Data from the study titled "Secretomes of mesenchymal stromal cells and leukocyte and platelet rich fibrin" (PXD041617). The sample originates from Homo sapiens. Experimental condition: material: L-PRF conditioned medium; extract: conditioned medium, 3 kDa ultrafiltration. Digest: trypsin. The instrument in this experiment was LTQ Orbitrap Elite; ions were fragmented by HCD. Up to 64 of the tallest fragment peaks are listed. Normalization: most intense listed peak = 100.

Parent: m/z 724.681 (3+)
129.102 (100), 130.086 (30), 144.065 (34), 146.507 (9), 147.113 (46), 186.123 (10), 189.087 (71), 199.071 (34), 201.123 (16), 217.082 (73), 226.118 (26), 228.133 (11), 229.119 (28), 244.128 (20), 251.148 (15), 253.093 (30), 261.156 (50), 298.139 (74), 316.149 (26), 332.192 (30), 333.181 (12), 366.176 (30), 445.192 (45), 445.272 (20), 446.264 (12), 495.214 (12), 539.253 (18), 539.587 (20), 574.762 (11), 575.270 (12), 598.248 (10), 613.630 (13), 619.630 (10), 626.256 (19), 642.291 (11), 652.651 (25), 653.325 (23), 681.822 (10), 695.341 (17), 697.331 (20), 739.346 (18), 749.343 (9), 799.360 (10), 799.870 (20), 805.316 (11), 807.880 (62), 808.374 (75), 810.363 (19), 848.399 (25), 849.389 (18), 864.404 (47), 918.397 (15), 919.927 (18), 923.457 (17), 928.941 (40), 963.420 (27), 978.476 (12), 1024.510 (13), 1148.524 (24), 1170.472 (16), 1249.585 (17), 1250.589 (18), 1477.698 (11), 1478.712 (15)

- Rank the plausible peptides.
    DTVQ[Deamidated]IHDITGKDC[Carbamidomethyl]QDIANK 99%

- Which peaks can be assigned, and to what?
  y1 at 147.113, y2 at 261.156, y3 at 332.192, y4 at 445.272, y7 at 848.399, y8 at 963.420, y10 at 1148.524, y11 at 1249.585, y13 at 1477.698, y13++ at 739.346, y14++ at 807.880, y16++ at 928.941, y16+++ at 619.630, y17++ at 978.476, y17+++ at 652.651, b2 at 217.082, b3 at 316.149, b4 at 445.192, b6 at 695.341, b7 at 810.363, b8 at 923.457, y1-H2O at 129.102, y1-NH3 at 130.086, y2-NH3 at 244.128, y14-NH3++ at 799.360, y16-H2O++ at 919.927, b2-H2O at 199.071, b3-H2O at 298.139, a2 at 189.087, int GK at 186.123, int TV at 201.123, int VQ[Deamidated] at 229.119, int IH at 251.148, int HD at 253.093, int IHD at 366.176, y14++ M+1 at 808.374, y11 M+1 at 1250.589, y13 M+1 at 1478.712